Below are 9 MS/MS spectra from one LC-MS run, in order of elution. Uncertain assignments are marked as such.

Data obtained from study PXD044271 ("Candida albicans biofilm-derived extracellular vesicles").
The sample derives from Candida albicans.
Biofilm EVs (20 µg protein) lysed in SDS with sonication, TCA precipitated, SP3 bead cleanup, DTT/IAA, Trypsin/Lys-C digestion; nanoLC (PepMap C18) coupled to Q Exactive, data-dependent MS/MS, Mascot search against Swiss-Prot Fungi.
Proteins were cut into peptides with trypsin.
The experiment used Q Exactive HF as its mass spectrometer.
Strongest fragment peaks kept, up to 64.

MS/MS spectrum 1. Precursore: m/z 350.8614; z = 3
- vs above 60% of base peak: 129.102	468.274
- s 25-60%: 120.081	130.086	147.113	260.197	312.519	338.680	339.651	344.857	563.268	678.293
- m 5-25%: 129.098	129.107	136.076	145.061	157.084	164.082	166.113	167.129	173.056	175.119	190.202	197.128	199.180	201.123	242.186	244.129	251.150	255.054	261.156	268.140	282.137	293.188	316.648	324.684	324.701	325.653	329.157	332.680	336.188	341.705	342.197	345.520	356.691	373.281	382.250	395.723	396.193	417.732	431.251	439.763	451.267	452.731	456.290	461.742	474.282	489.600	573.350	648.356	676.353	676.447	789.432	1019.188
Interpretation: N[Deamidated]GDRPHLLK
Assignment confidence: secure
Share of listed intensity explained: 49%
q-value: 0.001
Stretches of unproven order: R4-H6
Annotation: y1 147.11, y2 260.20, y3 373.28, y6^2+ 382.25, y7^2+ 439.76, y8^2+ 468.27, y8^3+ 312.52, b2 173.06, b6 678.29, b6^2+ 339.65, b7^2+ 396.19, b8^2+ 452.73, y1-H2O 129.10, y1-NH3 130.09, y2-H2O 242.19, y7-NH3^2+ 431.25, a2 145.06, parent-H2O^3+ 344.86, int GDR 329.16

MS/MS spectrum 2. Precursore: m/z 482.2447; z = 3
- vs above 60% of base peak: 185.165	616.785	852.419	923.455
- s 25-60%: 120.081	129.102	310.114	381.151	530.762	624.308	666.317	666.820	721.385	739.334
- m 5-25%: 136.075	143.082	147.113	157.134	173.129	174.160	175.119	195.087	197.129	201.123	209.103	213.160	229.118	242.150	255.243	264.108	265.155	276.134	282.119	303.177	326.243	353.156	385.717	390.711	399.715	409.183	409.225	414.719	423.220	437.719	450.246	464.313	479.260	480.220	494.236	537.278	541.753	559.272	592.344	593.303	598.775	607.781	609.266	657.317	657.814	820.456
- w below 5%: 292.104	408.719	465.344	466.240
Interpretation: LVN[Deamidated]GHALDSSFQR
Assignment confidence: secure
Share of listed intensity explained: 67%
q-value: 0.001
Stretches of unproven order: none
Annotation: y1 175.12, y2 303.18, y3 450.25, y4 537.28, y5 624.31, y6 739.33, y7 852.42, y8 923.46, y9^2+ 530.76, y10^2+ 559.27, y11^2+ 616.79, y12^2+ 666.32, b2 213.16, b6 593.30, y11-H2O^2+ 607.78, y12-H2O^2+ 657.32, a2 185.17, int GH 195.09, int LD-CO 201.12, int HA 209.10, int LD 229.12, int FQ 276.13, int N[Deamidated]GH 310.11, int N[Deamidated]GHA 381.15, int VN[Deamidated]GH 409.18, immonium F 120.08, y12-H2O^2+ 13C 657.81, y12^2+ 13C 666.82

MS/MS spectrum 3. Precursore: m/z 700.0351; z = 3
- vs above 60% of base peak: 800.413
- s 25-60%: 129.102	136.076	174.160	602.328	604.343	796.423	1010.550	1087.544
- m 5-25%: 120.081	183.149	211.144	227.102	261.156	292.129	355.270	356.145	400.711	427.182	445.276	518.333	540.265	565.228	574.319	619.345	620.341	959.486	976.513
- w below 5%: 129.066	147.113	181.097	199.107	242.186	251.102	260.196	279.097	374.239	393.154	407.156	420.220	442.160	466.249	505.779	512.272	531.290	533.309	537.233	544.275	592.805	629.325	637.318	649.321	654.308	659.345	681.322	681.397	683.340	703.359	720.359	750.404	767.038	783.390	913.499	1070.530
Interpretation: KLLYYDYQPLPEEAINK with an M+1 precursor
Assignment confidence: secure
Share of listed intensity explained: 69%
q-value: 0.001
Stretches of unproven order: K1-L2
Annotation: y1 147.11, y2 261.16, y3 374.24, y4 445.28, y5 574.32, y6 703.36, y7 800.41, y7^2+ 400.71, y8 913.50, y9 1010.55, y9^2+ 505.78, b2 242.19, b3 355.27, b4 518.33, b5 681.40, b6 796.42, b7 959.49, b8 1087.54, b8^2+ 544.28, b9^2+ 592.81, y1-H2O 129.10, y7-NH3 783.39, int PL-CO 183.15, int PE-CO 199.11, int PL 211.14, int PE 227.10, int YD-CO 251.10, int YD 279.10, int YQ 292.13, int PEE 356.15, int DYQ 407.16, int PEEA 427.18, int YYD 442.16, int PEEAI 540.27, int PLPEEA 637.32, int PEEAIN 654.31, immonium Y 136.08

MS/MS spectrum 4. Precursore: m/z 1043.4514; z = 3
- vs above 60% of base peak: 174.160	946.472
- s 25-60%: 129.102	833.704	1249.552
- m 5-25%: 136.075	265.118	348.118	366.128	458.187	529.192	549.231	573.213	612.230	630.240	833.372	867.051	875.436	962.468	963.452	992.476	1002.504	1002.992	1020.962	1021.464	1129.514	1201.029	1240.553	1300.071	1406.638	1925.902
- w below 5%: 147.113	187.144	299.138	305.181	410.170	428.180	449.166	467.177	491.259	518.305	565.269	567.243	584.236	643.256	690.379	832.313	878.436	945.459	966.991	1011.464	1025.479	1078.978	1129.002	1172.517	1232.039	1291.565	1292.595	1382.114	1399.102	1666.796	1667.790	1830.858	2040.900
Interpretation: DSYYTPGSTDN[Deamidated]C[Carbamidomethyl]VFLNYHGGSGSGVWSAK with an M+1 precursor
Assignment confidence: probable
Share of listed intensity explained: 47%
Stretches of unproven order: D1-Y3, T9-D10, C12-V13, F14-L15, S21-V25, S27-A28
Annotation: y1 147.11, y3 305.18, y4 491.26, y9 878.44, y11 992.48, y12^2+ 565.27, y13 1292.60, y14 1406.64, y16 1666.80, y18 1925.90, y18^2+ 963.45, y19 2040.90, y19^2+ 1020.96, y21^2+ 1129.00, y22^2+ 1172.52, y23^2+ 1201.03, y24^2+ 1249.55, y25^2+ 1300.07, b3 366.13, b4 529.19, b5 630.24, y1-H2O 129.10, y24-H2O^2+ 1240.55, y25-NH3^2+ 1291.57, b3-H2O 348.12, b5-H2O 612.23, int YYT-H2O 410.17, int YYT 428.18, int PGSTD 458.19, int PGSTDN[Deamidated] 573.21, immonium Y 136.08, y19^2+ 13C 1021.46, y16 13C 1667.79

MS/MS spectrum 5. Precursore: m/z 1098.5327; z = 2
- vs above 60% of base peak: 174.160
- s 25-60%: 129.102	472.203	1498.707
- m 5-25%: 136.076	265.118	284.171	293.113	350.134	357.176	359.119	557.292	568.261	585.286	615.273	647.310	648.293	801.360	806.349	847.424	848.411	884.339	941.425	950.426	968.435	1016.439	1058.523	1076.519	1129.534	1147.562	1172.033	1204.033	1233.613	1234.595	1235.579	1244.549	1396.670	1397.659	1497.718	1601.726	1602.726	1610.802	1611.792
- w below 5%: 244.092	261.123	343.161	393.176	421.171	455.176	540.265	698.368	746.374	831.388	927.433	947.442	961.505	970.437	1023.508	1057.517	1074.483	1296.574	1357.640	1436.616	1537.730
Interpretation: LDNEIITYSADITVGSN[Deamidated]NQK
Assignment confidence: uncertain
Competing matches: LDNEIITYSADITVGSNN[Deamidated]QK (outside chance); LDNEIITYSADITVGSNNQ[Deamidated]K (outside chance)
The site of the modification is ambiguous.
Annotation (first sequence): y6 648.29, y8 848.41, y9 961.51, y10 1076.52, y11 1147.56, y12 1234.60, y13 1397.66, y14 1498.71, y15 1611.79, b3 343.16, b4 472.20, b5 585.29, b6 698.37, b11 1235.58, y1-H2O 129.10, y8-NH3 831.39, y10-H2O 1058.52, y11-H2O 1129.53, b4-NH3 455.18, b5-NH3 568.26, a5 557.29, int NEI 357.18, int DNE 359.12, immonium Y 136.08

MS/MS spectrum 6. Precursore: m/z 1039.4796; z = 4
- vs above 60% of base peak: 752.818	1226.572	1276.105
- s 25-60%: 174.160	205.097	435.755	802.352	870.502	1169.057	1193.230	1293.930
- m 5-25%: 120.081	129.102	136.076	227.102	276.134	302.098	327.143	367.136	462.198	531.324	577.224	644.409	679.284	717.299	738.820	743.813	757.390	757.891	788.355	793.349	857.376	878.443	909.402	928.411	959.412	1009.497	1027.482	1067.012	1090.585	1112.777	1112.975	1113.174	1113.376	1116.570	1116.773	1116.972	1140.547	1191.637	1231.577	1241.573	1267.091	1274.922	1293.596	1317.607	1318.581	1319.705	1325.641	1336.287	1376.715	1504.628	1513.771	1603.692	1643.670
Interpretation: FGAGEDPERPFDDAVVDGFDFDIEHGGATGYPELATALR with an M+1 precursor
Assignment confidence: secure
Share of listed intensity explained: 77%
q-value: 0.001
Stretches of unproven order: G4-E5, P7-R9, P10-D13, F21-E24, G26-A28, G30-Y31, P32-E33, A35-R39
Annotation: y5 531.32, y6 644.41, y8 870.50, y8^2+ 435.76, y10 1090.59, y11 1191.64, y14 1376.72, y15 1513.77, y15^2+ 757.39, y19^2+ 1009.50, y20^2+ 1067.01, y21^2+ 1140.55, y22^2+ 1169.06, y23^2+ 1226.57, y24^2+ 1276.11, y25^2+ 1325.64, y33^3+ 1193.23, y34^3+ 1231.58, y36^3+ 1293.60, y38^3+ 1336.29, b2 205.10, b3 276.13, b5 462.20, b6 577.22, b9 959.41, b13^2+ 717.30, b14 1504.63, b14^2+ 752.82, b15 1603.69, b15^2+ 802.35, b17^2+ 909.40, y24-H2O^2+ 1267.09, b14-H2O^2+ 743.81, b15-H2O^2+ 793.35, int PE 227.10, int GED 302.10, immonium F 120.08, immonium Y 136.08, y15^2+ 13C 757.89, y36^3+ 13C 1293.93

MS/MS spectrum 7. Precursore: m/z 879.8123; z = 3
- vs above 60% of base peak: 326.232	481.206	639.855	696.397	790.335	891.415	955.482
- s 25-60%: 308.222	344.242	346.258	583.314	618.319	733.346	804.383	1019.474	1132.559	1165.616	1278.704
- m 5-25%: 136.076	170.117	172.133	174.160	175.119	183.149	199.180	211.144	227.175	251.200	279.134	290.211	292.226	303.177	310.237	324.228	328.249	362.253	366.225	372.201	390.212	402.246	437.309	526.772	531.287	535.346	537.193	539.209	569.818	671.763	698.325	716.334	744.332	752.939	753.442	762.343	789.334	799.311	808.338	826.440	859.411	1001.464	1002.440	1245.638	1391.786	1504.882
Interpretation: EVNRDVLEPILILLQSADSEVQR with an M+1 precursor
Assignment confidence: secure
Share of listed intensity explained: 57%
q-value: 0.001
Stretches of unproven order: E1-L7
Annotation: y1 175.12, y2 303.18, y3 402.25, y4 531.29, y5 618.32, y6 733.35, y7 804.38, y8 891.42, y9 1019.47, y10 1132.56, y11 1245.64, b7 826.44, b8 955.48, b9^2+ 526.77, b10 1165.62, b10^2+ 583.31, b11 1278.70, b11^2+ 639.86, b12 1391.79, b12^2+ 696.40, b13 1504.88, b13^2+ 752.94, y9-H2O 1001.46, y9-NH3 1002.44, int PI-CO 183.15, int IL-CO 199.18, int PI 211.14, int IL 227.18, int PIL 324.23, int PILI 437.31, b13^2+ 13C 753.44

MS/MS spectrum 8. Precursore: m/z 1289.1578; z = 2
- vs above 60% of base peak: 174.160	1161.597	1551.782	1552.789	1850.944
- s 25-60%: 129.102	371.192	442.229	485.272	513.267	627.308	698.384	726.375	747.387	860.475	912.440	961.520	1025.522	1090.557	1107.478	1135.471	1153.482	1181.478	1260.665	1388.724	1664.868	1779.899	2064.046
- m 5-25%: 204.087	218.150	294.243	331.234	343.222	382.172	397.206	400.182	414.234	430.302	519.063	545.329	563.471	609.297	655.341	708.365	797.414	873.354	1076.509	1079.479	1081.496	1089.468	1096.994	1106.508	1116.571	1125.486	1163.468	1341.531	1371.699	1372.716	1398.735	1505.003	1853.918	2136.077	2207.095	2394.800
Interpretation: AGIEAAGGVADIYQVAETLSDDVLAK with an M+1 precursor
Assignment confidence: secure
Share of listed intensity explained: 65%
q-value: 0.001
Stretches of unproven order: A1-E4, S20-D21, A25-K26
Annotation: y2 218.15, y3 331.23, y4 430.30, y5 545.33, y7 747.39, y8 860.48, y9 961.52, y10 1090.56, y11 1161.60, y12 1260.67, y13 1388.72, y14 1551.78, y15 1664.87, y16 1779.90, y17 1850.94, y20 2064.05, b4 371.19, b5 442.23, b6 513.27, b8 627.31, b9 726.38, b10 797.41, b11 912.44, b12 1025.52, y1-H2O 129.10, y13-NH3 1371.70, b8-H2O 609.30, b9-H2O 708.37, a5 414.23, a6 485.27, a9 698.38, y14 13C 1552.79

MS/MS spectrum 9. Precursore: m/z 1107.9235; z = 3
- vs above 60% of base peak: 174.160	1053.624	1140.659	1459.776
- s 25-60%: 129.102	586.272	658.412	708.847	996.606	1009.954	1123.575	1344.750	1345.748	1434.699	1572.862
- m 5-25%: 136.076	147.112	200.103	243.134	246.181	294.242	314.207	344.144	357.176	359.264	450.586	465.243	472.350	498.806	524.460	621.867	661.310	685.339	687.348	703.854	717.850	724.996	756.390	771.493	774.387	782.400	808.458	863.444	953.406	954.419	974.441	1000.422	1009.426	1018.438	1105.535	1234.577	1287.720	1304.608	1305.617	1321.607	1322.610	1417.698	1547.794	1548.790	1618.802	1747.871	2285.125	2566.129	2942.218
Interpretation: LEDEVVKEYESILAQIDGFSGPQLGELIVK with an M+3 precursor
Assignment confidence: secure
Share of listed intensity explained: 67%
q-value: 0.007
Stretches of unproven order: L1-E2, D3-V5, K7-Y9, P22-Q23, G25-E26
Annotation: y1 147.11, y2 246.18, y3 359.26, y4 472.35, y6 658.41, y7 771.49, y9 996.61, y9^2+ 498.81, y10 1053.62, y11 1140.66, y12 1287.72, y13 1344.75, y14 1459.78, y15 1572.86, b2 243.13, b5 586.27, b6 685.34, b9 1105.54, b10 1234.58, b11 1321.61, b11^2+ 661.31, b12 1434.70, b12^2+ 717.85, b13 1547.79, b13^2+ 774.39, b14 1618.80, y1-H2O 129.10, b12-H2O^2+ 708.85, int AQ 200.10, int SIL 314.21, int DEV 344.14, int QID 357.18, immonium Y 136.08, b11 13C 1322.61, y13 13C 1345.75, b13 13C 1548.79